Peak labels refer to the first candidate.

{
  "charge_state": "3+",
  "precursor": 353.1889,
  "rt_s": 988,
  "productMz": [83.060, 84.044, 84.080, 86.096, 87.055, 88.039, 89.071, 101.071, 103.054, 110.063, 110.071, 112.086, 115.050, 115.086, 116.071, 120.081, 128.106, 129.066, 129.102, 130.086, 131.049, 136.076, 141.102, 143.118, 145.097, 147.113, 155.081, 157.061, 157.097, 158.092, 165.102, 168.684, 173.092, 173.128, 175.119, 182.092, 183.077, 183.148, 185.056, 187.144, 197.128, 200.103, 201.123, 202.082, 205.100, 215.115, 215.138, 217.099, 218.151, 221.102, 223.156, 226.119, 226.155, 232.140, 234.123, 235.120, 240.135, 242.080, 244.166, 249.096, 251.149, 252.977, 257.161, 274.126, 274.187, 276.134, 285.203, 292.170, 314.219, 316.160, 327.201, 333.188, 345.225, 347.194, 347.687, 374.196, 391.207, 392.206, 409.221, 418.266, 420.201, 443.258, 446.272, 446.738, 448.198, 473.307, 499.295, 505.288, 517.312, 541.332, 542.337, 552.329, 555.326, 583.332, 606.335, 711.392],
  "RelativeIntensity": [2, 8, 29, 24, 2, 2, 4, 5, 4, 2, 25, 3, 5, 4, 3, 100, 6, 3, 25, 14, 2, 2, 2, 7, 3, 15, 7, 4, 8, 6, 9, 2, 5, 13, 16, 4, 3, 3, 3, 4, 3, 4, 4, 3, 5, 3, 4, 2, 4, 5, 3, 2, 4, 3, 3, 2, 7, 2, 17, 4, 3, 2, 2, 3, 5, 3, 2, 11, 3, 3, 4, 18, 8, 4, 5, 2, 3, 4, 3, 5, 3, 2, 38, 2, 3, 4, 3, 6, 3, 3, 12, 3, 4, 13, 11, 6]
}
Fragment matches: 84.044 [imm(Q-NH3)], 86.096 [imm(L/I)], 101.071 [imm(Q)], 110.071 [imm(H)], 112.086 [imm(R-NH3)], 120.081 [imm(F)], 158.092 [y_1-NH3], 175.119 [y_1], 187.144 [internal LT-CO], 197.128 [internal LT-H2O], 200.103 [internal QA], 215.115 [y_2-NH3], 215.138 [internal LT], 223.156 [internal HL-CO], 232.140 [y_2], 251.149 [internal HL], 276.134 [b_2], 292.170 [y_5 2+], 316.160 [y_3-NH3], 333.188 [y_3], 347.194 [y_6-H2O 2+], 347.687 [y_6-NH3 2+], 409.221 [internal HLTG], 446.272 [y_4], 446.738 [y_8-H2O 2+], 583.332 [y_5], 711.392 [y_6]
Assignment: FQAQHLTGR
Est. probability: 0.99
Molecular formula: C46H72N16O13 | Calculated mass: 1056.5465 Da | Error: -1.5 ppm | Bonds covered: 7 of 8 | Protein: Rhoptry protein ROP9 (ROP9, S8F3X8) | Location: 153-161 | Organism: Toxoplasma gondii | Precursor neutral mass: 1056.545 Da | Order taken from the database: F1-Q2

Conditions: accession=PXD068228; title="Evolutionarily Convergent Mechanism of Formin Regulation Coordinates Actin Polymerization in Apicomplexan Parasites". Source species: Toxoplasma gondii ME49. Cleaved with trypsin. Instrument | Orbitrap Eclipse.